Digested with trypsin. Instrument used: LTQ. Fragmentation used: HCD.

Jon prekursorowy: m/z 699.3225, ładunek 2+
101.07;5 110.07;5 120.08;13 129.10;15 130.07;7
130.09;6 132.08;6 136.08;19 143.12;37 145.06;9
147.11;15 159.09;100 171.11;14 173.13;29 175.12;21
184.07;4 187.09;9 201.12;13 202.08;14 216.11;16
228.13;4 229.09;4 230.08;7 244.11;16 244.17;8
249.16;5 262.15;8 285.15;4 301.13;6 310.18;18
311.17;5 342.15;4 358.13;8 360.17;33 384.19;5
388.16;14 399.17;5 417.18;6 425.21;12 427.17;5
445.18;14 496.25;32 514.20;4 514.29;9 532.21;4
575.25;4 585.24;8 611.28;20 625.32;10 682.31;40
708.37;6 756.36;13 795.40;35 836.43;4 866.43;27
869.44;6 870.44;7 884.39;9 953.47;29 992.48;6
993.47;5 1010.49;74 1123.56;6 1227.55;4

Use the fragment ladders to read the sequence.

Precursor m/z = 699.3225, charge = 2+, neutral mass = 1396.630 Da.

Take water plus a proton (19.018) as the start and read the y series from the C-terminus:
y1 175.12: +156.10 = R
y2 262.15: +87.03 = S
y4 496.25: +234.10 = a mass that would fit A + Y, or F + S, or H + P
y5 611.28: +115.03 = D
y6 682.31: +71.03 = A
y7 795.40: +113.09 = L/I
y8 866.43: +71.03 = A
y9 953.47: +87.04 = S
y10 1010.49: +57.02 = G
How far from the last y ion to MH+? 387.15 = a gap, not read here

The b series goes from the N-terminus, and its starting value is a proton (1.007):
b2 145.06: +144.05 = a mass that would fit G + S
b3 202.08: +57.02 = G
b4 388.16: +186.08 = W
b5 445.18: +57.02 = G
b6 532.21: +87.03 = S

Partial sequence: (144.05 Da)GWGSALAD(234.10 Da)SR. Mass does not tell L from I, so L stands for either.

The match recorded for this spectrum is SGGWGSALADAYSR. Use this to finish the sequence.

- SG: calculated 144.053, observed 144.05
- AY: calculated 234.100, observed 234.10
The whole peptide comes to 1396.637 Da, against 1396.630 measured.

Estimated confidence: confident, 99%
What each peak is: imm Y at 136.08; b2 at 145.06; imm W at 159.09; y1 at 175.12; b3-H2O at 184.07; b3 at 202.08; int. GW-CO at 216.11; int. GW at 244.11; y2 at 262.15; int. GGW at 301.13; a4 at 360.17; b4 at 388.16; b5-H2O at 427.17; b5 at 445.18; y4 at 496.25; b6-H2O at 514.20; b6 at 532.21; b7-H2O at 585.24; y5 at 611.28; y6 at 682.31; y7 at 795.40; y8 at 866.43; b10-H2O at 884.39; y9 at 953.47; y10-H2O at 992.48; y10-NH3 at 993.47; y10 at 1010.49